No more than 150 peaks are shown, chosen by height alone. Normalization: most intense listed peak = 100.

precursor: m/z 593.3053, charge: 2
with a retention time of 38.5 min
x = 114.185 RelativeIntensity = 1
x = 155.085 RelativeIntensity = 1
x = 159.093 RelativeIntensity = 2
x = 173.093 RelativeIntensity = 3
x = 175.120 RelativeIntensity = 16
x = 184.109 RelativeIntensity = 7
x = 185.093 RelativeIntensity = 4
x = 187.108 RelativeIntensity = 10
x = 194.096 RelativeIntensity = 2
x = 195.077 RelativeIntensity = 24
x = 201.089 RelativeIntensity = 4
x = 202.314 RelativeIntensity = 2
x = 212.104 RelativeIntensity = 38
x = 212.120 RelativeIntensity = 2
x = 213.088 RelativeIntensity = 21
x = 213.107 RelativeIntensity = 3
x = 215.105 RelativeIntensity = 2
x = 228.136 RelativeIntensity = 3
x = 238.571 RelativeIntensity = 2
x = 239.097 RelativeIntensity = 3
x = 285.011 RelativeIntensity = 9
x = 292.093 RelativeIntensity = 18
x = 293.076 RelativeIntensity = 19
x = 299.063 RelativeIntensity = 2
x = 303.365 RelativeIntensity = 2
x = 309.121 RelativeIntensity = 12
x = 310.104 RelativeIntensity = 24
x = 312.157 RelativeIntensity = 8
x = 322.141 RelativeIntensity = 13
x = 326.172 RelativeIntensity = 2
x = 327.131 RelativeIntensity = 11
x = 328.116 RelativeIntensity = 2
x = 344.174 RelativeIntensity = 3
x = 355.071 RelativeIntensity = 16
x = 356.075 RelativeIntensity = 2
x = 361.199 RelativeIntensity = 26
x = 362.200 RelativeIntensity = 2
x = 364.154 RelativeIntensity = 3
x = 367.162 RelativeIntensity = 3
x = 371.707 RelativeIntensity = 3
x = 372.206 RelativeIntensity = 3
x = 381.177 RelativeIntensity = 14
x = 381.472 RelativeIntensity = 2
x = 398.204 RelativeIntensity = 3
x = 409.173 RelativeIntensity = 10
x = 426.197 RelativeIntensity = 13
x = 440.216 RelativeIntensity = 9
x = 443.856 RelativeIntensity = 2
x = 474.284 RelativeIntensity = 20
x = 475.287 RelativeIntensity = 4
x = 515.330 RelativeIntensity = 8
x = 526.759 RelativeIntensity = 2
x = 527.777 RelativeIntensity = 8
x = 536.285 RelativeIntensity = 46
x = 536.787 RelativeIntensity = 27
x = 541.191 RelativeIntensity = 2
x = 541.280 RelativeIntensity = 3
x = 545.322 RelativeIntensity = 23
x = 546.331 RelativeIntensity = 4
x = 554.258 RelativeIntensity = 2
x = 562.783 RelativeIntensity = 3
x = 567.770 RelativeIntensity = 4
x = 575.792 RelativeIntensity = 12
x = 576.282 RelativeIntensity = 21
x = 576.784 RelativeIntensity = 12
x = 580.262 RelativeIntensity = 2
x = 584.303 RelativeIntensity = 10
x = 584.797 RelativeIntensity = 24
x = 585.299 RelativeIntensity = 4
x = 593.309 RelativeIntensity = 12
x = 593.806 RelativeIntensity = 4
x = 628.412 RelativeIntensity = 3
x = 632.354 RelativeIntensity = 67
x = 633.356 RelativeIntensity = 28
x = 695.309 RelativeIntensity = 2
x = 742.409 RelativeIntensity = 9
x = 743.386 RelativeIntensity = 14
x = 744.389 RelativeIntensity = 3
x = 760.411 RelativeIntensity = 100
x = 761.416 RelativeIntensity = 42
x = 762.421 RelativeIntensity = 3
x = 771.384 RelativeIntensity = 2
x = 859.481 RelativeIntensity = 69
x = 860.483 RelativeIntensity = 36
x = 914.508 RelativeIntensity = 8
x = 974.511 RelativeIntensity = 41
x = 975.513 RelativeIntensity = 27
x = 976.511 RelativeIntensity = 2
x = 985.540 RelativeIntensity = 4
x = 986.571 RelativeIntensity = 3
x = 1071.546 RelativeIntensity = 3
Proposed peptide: NPDVQSAIWR
Chance of being right: 0.99
Calculated monoisotopic mass: 1184.5938 Da
Mass error: +1.9 ppm
Bond coverage: 9 of 9
Organism: Homo sapiens
Neutral mass: 1184.596 Da
Annotated peaks: 760.41 (y6), 859.48 (y7), 632.35 (y5), 536.29 (y9²⁺), 761.42 (y6+i), 974.51 (y8), 212.10 (b2), 860.48 (y7+i), 633.36 (y5+i), 536.79 (y9²⁺+i), 975.51 (y8+i), 361.20 (y2), 195.08 (b2-NH3), 310.10 (b3-NH3), 584.80 (parent-NH3²⁺), 545.32 (y4), 213.09 (int(PD)), 474.28 (y3), 175.12 (y1), 743.39 (y6-NH3), 426.20 (b4), 309.12 (b3-H2O), 593.31 (parent²⁺), 327.13 (b3), 584.30 (parent-H2O²⁺), 187.11 (int(DV-CO)), 409.17 (b4-NH3), 742.41 (y6-H2O), 440.22 (int(PDVQ)), 312.16 (int(PDV)), 184.11 (a2), 593.81 (parent²⁺+i), 585.30 (parent-NH3²⁺+i), 185.09 (int(PD-CO)), 475.29 (y3+i), 398.20 (a4), 228.14 (int(VQ)), 344.17 (y2-NH3), 744.39 (y6-NH3+i), 371.71 (y6-H2O²⁺), 213.11 (b2+i), 762.42 (y6+2i), 362.20 (y2+i), 976.51 (y8+2i), 554.26 (b5), 695.31 (b7-NH3), 159.09 (imm. W), 215.11 (int(DV)), 194.10 (b2-H2O)

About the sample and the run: The origin of the sample is Homo sapiens. Proteins were cut into peptides with trypsin. The data were collected using HCD fragmentation.